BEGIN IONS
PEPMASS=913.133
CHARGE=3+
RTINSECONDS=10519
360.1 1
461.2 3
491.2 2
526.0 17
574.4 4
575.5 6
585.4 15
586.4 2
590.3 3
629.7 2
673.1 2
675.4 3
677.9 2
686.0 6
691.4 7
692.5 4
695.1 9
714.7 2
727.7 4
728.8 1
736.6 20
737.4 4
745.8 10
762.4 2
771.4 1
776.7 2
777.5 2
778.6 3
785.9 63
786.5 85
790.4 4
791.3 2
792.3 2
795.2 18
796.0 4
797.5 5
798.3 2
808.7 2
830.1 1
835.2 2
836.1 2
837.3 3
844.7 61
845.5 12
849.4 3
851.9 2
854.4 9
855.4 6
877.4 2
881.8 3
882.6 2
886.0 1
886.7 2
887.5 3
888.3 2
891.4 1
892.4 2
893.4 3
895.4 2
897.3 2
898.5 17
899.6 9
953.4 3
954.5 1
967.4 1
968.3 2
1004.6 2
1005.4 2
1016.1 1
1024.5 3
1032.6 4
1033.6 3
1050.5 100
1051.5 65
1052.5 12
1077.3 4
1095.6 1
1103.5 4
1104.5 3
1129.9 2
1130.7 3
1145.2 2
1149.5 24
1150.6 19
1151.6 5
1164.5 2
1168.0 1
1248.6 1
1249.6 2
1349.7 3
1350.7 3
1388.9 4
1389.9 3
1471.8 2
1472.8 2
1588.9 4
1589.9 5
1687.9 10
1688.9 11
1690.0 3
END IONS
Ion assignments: y5 461.2, y6 +E 590.3, y7 +T 691.4, y8 +Y 854.4, y9 +V 953.4, y10 +P 1050.5, y10^2 526.0, y11 +V 1149.5, y11^2 575.5, y12 +V 1248.6, y13 +T 1349.7, y13^2 675.4, b3 +[TMT6plex]-NLQ 585.4, b5 +PD 797.5, b6 +T 898.5, b10 1388.9, b10^2 695.1, b11^2 +T 745.8, b12 +V 1588.9, b12^2 795.2, b13 +V 1687.9, b13^2 844.7, y8-NH3 837.3, b11-H2O^2 736.6, b12-H2O^2 785.9, b3 13C 586.4, y7 13C 692.5, b5 13C 798.3, y8 13C 855.4, b6 13C 899.6, y9 13C 954.5, y10 13C 1051.5, y11 13C 1150.6, y13 13C 1350.7, b10 13C 1389.9, b13 13C 1688.9
Best candidate: [TMT6plex]-NLQPDTP[Oxidation]YTITVVPVYTEGDGGR
P(correct): 0.65

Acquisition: Species sampled: Mus musculus. Digestion: trypsin. Acquired on Orbitrap Fusion Lumos with CID. Expect fragment mass errors of up to 0.5 m/z.